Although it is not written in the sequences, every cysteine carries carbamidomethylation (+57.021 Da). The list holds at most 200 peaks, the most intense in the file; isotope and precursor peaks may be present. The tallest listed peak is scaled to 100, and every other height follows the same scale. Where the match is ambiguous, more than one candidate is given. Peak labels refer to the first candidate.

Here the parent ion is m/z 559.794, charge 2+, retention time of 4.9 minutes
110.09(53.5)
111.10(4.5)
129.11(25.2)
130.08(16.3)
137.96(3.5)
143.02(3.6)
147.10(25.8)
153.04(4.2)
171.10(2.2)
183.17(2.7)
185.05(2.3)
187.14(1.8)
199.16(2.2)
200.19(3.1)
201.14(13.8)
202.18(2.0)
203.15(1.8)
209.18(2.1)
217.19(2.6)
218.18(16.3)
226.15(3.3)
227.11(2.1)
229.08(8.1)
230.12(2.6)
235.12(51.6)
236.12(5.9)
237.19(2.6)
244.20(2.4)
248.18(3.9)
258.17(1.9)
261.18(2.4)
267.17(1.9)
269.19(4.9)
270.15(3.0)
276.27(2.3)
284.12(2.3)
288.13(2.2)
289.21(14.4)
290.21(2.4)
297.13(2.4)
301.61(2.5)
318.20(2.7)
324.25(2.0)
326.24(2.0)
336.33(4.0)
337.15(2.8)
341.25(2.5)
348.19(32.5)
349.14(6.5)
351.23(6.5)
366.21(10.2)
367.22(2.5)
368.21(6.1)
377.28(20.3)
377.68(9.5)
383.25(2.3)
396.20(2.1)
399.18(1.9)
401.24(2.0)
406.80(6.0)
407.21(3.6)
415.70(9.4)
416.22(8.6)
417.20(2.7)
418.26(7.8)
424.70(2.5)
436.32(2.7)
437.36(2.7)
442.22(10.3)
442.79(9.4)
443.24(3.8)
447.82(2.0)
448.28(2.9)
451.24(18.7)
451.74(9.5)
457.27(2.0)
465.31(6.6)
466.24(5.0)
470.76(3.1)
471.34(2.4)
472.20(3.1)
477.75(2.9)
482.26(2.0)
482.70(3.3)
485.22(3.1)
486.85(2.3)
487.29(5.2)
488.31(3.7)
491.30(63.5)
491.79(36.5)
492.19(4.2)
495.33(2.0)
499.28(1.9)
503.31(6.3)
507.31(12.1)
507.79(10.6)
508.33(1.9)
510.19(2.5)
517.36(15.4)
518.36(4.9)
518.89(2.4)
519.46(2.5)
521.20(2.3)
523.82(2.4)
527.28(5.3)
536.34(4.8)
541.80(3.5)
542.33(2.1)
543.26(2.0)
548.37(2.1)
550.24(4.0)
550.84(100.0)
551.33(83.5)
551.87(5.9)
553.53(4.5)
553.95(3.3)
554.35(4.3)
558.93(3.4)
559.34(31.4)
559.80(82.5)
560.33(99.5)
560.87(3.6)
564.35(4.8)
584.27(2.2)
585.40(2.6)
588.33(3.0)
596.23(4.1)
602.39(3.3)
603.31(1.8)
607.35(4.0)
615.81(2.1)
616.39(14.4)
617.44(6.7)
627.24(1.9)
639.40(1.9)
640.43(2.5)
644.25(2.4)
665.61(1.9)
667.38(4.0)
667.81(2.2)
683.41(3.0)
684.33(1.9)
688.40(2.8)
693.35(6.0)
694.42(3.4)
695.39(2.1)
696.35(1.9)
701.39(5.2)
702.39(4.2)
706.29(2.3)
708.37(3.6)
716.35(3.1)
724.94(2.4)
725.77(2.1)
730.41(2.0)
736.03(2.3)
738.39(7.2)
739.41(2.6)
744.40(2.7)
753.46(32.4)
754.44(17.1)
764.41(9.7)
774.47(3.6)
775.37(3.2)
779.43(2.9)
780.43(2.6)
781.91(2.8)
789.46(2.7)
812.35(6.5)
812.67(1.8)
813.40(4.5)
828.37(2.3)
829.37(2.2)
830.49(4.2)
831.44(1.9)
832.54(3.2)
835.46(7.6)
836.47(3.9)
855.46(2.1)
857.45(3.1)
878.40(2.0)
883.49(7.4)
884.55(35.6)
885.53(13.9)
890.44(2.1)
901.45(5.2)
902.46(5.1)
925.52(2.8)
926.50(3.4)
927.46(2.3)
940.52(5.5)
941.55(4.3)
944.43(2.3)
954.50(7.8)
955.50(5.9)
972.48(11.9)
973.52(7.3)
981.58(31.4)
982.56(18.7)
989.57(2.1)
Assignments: 147.10 -> y1+ | 218.18 -> y2+ | 289.21 -> y3+ | 418.26 -> y4+ | 517.36 -> y5+ | 616.39 -> y6+ | 753.46 -> y7+ | 377.28 -> y7++ | 884.55 -> y8+ | 442.79 -> y8++ | 981.58 -> y9+ | 491.30 -> y9++ | 235.12 -> b2+ | 366.21 -> b3+ | 503.31 -> b4+ | 602.39 -> b5+ | 701.39 -> b6+ | 830.49 -> b7+ | 415.70 -> b7++ | 901.45 -> b8+ | 451.24 -> b8++ | 972.48 -> b9+ | 129.11 -> y1-H2O+ | 201.14 -> y2-NH3+ | 348.19 -> b3-H2O+ | 485.22 -> b4-H2O+ | 584.27 -> b5-H2O+ | 683.41 -> b6-H2O+ | 883.49 -> b8-H2O+ | 954.50 -> b9-H2O+ | 550.84 -> precursor-H2O++ | 367.22 -> b3+ 13C | 518.36 -> y5+ 13C | 617.44 -> y6+ 13C | 754.44 -> y7+ 13C | 831.44 -> b7+ 13C | 885.53 -> y8+ 13C | 955.50 -> b9-H2O+ 13C | 973.52 -> b9+ 13C | 982.56 -> y9+ 13C
Possible identities:
#1 HPMHVVEAAK - confident, 99%
Mods: none; Monoisotopic mass: 1117.5702 Da; Matched intensity: 42%; Backbone bonds with an ion: 9 of 9; Protein match: Probable transaldolase (tal, A9A413); Residues: 168-177; Residues the ladder does not order: none

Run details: This sample is of Nitrosopumilus maritimus SCM1 origin. The proteins had been digested by trypsin. Recorded on Orbitrap Fusion. The fragment scans are low resolution (about ±0.5 m/z).